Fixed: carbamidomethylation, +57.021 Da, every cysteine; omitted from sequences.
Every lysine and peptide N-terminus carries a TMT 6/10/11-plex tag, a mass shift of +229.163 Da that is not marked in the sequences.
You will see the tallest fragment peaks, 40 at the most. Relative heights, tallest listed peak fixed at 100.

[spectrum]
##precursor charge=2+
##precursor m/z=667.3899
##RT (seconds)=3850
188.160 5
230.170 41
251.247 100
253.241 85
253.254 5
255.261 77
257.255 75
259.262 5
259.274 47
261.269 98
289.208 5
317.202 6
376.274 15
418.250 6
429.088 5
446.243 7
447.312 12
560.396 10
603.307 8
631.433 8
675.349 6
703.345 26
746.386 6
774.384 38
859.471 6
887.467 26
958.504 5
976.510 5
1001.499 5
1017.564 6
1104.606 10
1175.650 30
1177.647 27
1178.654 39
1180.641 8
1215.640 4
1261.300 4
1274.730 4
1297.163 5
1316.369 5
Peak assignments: y1 376.274, y2 447.312, y3 560.396, y4 631.433, b1 317.202, b2 446.243, b4 703.345, b5 774.384, b6 887.467, b7 958.504, a1 289.208, a2 418.250, a4 675.349, a5 746.386, a6 859.471, whole tag 230.170
Matches:
1) SEQEAIAK: 99%
Calculated monoisotopic mass: 1332.7655 Da; Precursor mass error: -0.2 ppm; Explained intensity: 25%; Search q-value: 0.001; Protein's organism: Mytilus galloprovincialis; Observed mass: 1332.765 Da

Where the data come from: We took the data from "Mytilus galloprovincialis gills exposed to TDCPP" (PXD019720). The analysed material came from Mytilus galloprovincialis. Recorded for this sample: run type: fraction series; material: gills; mixed conditions: control, solvent control (acetone) and TDCPP 10 µg/L at 7 and 28 days; extract: high pH reversed-phase peptide fraction; fraction: fraction 2. Peptides were generated by digestion with trypsin. MS instrument: LTQ Orbitrap Elite.